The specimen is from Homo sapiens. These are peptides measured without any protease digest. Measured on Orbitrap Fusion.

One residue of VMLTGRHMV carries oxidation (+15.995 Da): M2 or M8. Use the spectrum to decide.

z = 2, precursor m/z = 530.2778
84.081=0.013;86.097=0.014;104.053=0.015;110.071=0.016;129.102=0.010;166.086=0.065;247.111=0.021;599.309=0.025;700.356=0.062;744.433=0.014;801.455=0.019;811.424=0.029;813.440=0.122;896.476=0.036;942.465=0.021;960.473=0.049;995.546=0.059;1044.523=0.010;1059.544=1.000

A modification at M2 accounts for y5 at 599.309, y6 at 700.356 and y7 at 813.440, whereas one at M8 does not. The modification is assigned to M2: VM[+15.9949]LTGRHMV.

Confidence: secure, 99%
Peak labels:
y5 599.309
y6 700.356
y7 813.440
y8 960.473
b2 247.111
b7 811.424
b8 942.465
y8-CH4SO 896.476
precursor 1059.544
imm L/I 86.097
imm M 104.053
imm H 110.071